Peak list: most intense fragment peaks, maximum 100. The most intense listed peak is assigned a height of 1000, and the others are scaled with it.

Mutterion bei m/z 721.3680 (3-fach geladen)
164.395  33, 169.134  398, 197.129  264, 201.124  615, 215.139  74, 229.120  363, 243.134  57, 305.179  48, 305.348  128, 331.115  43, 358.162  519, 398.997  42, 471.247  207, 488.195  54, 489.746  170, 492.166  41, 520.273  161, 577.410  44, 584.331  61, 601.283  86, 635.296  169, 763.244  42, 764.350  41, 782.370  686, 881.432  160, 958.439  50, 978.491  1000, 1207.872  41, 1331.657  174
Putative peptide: DIEILSDDLGIPVFDTNTGK (99%)
Modified residues: none; Precursor mass error: +1.4 ppm; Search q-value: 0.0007; Observed mass: 2161.082 Da; Order taken from the database: D1-I2, S6-I11, T16-N17, T18-K20
Annotated peaks: 169.134 [internal-PV-CO] | 197.129 [internal-PV] | 201.124 [a2] | 215.139 [internal-IE-CO] | 229.120 [b2] | 243.134 [internal-IE] | 305.179 [y3] | 358.162 [b3] | 471.247 [b4] | 489.746 [y9++] | 520.273 [y5] | 584.331 [b5] | 635.296 [y6] | 764.350 [y7-H2O] | 782.370 [y7] | 881.432 [y8] | 978.491 [y9]

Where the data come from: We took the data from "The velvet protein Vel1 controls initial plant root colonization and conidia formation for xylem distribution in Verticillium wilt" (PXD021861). The material is from Verticillium dahliae JR2. Sample details: strain: JR2; material: vegetative mycelium; medium: potato dextrose medium; time: 72 h growth; extract: GFP-Trap affinity pull-down eluate. Cleavage enzyme: trypsin. MS instrument: Q Exactive HF | fragmentation: HCD.